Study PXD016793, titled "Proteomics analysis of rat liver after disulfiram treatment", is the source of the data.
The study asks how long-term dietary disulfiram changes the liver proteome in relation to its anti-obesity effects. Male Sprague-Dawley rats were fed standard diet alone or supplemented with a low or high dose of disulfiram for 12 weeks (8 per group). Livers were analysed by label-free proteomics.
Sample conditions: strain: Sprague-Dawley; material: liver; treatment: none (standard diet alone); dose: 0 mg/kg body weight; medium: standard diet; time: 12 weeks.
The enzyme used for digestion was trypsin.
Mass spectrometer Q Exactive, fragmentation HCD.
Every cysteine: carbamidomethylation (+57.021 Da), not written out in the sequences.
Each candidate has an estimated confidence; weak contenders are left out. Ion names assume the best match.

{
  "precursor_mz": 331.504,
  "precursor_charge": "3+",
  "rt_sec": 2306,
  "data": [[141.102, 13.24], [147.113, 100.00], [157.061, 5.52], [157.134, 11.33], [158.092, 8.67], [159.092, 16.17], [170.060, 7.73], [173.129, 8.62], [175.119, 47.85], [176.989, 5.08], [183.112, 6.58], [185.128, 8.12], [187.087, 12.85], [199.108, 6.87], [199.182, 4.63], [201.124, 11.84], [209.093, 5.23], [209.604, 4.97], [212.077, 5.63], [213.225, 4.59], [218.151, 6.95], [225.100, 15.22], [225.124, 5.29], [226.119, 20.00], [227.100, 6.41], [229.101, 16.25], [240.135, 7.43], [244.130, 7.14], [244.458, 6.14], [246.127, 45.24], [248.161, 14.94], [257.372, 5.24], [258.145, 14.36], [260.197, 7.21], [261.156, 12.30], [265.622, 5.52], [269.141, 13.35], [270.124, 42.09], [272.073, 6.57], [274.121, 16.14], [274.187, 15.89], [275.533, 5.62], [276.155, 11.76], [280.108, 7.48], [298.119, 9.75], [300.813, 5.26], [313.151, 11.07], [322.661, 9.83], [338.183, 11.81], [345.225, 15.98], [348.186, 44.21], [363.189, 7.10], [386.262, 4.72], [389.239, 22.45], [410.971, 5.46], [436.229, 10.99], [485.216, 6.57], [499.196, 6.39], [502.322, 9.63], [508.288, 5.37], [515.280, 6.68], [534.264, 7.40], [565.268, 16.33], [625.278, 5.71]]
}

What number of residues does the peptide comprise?
Peptide length = 8 residues.

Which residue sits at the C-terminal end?
R = arginine.

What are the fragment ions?
175.119: y1+ +R
274.187: y2+ +V
345.225: y3+ +A
508.288: y4+ +Y
225.100: b2+ +SH
338.183: b3+ +L
485.216: b4+ +M(+15.99)
158.092: y1-NH3+

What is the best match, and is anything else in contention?
SHLM(+15.99)YAVR [very high, 99%]

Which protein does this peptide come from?
TSC22 domain family protein 1 (Tsc22d1, P62501), residues 970 to 977 (not unique: other genes encoding it, 1).

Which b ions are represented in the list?
b2, b3 and b4.

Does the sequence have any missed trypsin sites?
Count: 0.